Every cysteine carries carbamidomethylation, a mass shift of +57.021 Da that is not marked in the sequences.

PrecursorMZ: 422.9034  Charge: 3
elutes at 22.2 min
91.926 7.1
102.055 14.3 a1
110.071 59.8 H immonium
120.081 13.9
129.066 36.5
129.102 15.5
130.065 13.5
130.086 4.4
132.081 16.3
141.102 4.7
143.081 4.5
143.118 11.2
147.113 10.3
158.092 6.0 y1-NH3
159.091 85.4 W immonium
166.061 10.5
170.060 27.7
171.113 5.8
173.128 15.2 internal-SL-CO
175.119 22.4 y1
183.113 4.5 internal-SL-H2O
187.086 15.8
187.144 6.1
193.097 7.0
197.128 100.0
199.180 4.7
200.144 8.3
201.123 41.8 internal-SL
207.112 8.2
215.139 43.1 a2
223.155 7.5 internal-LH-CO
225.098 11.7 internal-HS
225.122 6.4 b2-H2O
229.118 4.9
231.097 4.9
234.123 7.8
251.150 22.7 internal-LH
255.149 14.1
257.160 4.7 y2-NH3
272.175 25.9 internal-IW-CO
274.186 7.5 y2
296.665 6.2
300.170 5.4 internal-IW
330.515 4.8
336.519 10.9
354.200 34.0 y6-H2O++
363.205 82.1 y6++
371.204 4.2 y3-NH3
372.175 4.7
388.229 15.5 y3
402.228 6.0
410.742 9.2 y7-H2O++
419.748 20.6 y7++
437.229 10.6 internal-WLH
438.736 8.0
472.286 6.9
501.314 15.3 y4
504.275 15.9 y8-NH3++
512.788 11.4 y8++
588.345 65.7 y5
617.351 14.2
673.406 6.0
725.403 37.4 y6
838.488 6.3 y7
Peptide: EIWLHSLNVR
Reliability: 99%
Mods: none
Molecular formula: C58H91N17O15
Monoisotopic mass: 1265.6881 Da
Precursor mass error: +0.2 ppm
Matched intensity: 62%
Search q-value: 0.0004
Precursor neutral mass: 1265.688 Da
Residues the ladder does not order: E1-I2

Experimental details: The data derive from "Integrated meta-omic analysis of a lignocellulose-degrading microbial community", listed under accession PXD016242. Conditions of this sample: organism: SEM1b microbial consortium (Ruminiclostridium thermocellum, Coprothermobacter proteolyticus, Methanothermobacter thermautotrophicus and others); material: cells from culture; medium: spruce cellulose medium; time: 13 h. Cleavage enzyme: trypsin. Spectra were recorded on Q Exactive using HCD fragmentation.